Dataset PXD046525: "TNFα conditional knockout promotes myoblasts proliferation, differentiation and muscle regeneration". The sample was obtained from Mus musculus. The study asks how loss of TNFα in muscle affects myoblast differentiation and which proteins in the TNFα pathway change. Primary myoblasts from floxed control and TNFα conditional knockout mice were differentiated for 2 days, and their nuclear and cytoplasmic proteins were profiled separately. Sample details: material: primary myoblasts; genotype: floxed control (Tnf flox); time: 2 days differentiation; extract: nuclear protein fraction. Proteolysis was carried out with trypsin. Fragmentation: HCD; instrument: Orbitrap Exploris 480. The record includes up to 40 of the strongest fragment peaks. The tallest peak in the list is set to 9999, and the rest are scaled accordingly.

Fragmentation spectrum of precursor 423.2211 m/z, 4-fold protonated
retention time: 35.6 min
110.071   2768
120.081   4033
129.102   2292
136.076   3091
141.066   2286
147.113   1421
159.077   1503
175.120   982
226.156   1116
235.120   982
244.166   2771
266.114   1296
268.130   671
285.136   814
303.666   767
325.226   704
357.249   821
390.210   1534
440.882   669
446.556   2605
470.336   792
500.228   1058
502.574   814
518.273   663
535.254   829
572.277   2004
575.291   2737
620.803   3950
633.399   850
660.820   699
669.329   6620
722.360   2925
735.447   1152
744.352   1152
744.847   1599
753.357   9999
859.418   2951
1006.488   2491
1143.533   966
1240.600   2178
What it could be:
* VLS[-18.0106]APPHFHFGQTNR | 85%
Calculated monoisotopic mass: 1688.8536 Da
Mass error: +1.0 ppm
Explained intensity: 54%
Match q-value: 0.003
Annotated peaks: 110.07 immonium H, 120.08 immonium F, 141.07 int S[-18.0106]A, 175.12 y1, 235.12 int PH, 285.14 int HF, 390.21 y3, 446.56 y11^3+, 518.27 y4, 572.28 y9^2+, 575.29 y5, 620.80 y10^2+, 660.82 y11-17^2+, 669.33 y11^2+, 722.36 y6, 859.42 y7, 1006.49 y8, 1240.60 y10